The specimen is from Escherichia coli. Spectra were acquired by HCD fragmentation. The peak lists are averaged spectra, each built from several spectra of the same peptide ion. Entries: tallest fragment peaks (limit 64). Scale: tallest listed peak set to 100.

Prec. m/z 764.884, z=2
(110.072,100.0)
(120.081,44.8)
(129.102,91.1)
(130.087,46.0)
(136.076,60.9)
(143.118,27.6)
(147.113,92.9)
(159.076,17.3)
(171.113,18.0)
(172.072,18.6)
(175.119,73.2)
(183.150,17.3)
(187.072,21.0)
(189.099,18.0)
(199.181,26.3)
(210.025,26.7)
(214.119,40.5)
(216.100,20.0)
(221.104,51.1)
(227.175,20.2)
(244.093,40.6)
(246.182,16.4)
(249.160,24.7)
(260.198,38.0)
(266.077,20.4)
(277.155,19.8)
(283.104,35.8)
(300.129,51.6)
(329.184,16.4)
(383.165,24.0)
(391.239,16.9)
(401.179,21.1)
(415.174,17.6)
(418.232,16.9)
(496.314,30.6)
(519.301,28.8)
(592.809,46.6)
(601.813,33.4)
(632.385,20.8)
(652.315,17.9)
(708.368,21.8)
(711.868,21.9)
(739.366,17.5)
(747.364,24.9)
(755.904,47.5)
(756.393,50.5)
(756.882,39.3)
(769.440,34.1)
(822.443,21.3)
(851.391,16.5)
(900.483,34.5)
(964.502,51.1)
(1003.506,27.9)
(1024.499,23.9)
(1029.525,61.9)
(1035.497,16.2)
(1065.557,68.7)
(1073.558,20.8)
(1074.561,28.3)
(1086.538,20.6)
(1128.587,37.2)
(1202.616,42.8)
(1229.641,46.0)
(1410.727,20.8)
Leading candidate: NGQTVEMHLQMIK [near certain]
Residues the ladder does not order: N1-G2
What each peak is:
(110.072,100.0) imm H
(120.081,44.8) none
(129.102,91.1) y1-H2O
(130.087,46.0) y1-NH3
(136.076,60.9) none
(143.118,27.6) none
(147.113,92.9) y1
(159.076,17.3) none
(171.113,18.0) none
(172.072,18.6) b2
(175.119,73.2) none
(183.150,17.3) none
(187.072,21.0) none
(189.099,18.0) none
(199.181,26.3) none
(210.025,26.7) none
(214.119,40.5) none
(216.100,20.0) none
(221.104,51.1) none
(227.175,20.2) none
(244.093,40.6) none
(246.182,16.4) none
(249.160,24.7) none
(260.198,38.0) y2
(266.077,20.4) none
(277.155,19.8) none
(283.104,35.8) b3-NH3
(300.129,51.6) b3
(329.184,16.4) internal-QTV
(383.165,24.0) b4-H2O
(391.239,16.9) y3
(401.179,21.1) b4
(415.174,17.6) none
(418.232,16.9) none
(496.314,30.6) none
(519.301,28.8) y4
(592.809,46.6) none
(601.813,33.4) none
(632.385,20.8) y5
(652.315,17.9) none
(708.368,21.8) none
(711.868,21.9) none
(739.366,17.5) none
(747.364,24.9) none
(755.904,47.5) none
(756.393,50.5) none
(756.882,39.3) none
(769.440,34.1) y6
(822.443,21.3) none
(851.391,16.5) none
(900.483,34.5) y7
(964.502,51.1) none
(1003.506,27.9) none
(1024.499,23.9) none
(1029.525,61.9) y8
(1035.497,16.2) none
(1065.557,68.7) none
(1073.558,20.8) none
(1074.561,28.3) none
(1086.538,20.6) none
(1128.587,37.2) y9
(1202.616,42.8) none
(1229.641,46.0) y10
(1410.727,20.8) none